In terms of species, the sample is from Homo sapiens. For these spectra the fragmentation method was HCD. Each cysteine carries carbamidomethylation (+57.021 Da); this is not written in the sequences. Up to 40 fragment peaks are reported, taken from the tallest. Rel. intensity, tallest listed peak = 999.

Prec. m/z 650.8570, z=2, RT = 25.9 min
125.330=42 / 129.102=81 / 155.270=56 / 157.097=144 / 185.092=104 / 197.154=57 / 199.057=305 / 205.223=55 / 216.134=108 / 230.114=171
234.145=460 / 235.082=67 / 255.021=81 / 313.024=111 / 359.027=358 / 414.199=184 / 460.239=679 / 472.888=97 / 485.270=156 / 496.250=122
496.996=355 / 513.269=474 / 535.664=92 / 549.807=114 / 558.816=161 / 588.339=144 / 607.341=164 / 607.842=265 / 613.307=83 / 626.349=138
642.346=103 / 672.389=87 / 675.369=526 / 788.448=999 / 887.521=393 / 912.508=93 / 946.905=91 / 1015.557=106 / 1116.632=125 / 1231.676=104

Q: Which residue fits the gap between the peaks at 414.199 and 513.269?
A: The difference is 99.070, which corresponds to valine (V), residue mass 99.068.

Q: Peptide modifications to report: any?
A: The answer is no.

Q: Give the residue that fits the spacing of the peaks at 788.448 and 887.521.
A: The two peaks differ by 99.073; this matches valine (V), residue mass 99.068.

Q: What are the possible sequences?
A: {"SPTQVISKPESK": 0.99}

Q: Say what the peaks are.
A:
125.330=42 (unassigned) / 129.102=81 (y1-H2O) / 155.270=56 (unassigned) / 157.097=144 (a2) / 185.092=104 (b2) / 197.154=57 (unassigned) / 199.057=305 (unassigned) / 205.223=55 (unassigned) / 216.134=108 (y2-H2O) / 230.114=171 (int. TQ)
234.145=460 (y2) / 235.082=67 (unassigned) / 255.021=81 (unassigned) / 313.024=111 (unassigned) / 359.027=358 (unassigned) / 414.199=184 (b4) / 460.239=679 (y4) / 472.888=97 (unassigned) / 485.270=156 (a5) / 496.250=122 (b5-NH3)
496.996=355 (unassigned) / 513.269=474 (b5) / 535.664=92 (unassigned) / 549.807=114 (y10-H2O 2+) / 558.816=161 (y10 2+) / 588.339=144 (y5) / 607.341=164 (y11 2+) / 607.842=265 (unassigned) / 613.307=83 (unassigned) / 626.349=138 (b6)
642.346=103 (precursor-NH3 2+) / 672.389=87 (unassigned) / 675.369=526 (y6) / 788.448=999 (y7) / 887.521=393 (y8) / 912.508=93 (unassigned) / 946.905=91 (unassigned) / 1015.557=106 (unassigned) / 1116.632=125 (y10) / 1231.676=104 (unassigned)

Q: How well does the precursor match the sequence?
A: The calculated m/z equals 650.8590; accordingly, the error equals -3.1 ppm.

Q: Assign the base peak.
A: m/z: 788.448 | Ion: y7 | Description: the last 7 residues (ISKPESK), charge 1+

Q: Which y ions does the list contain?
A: y2, y4, y5, y6, y7, y8, y10 and y11.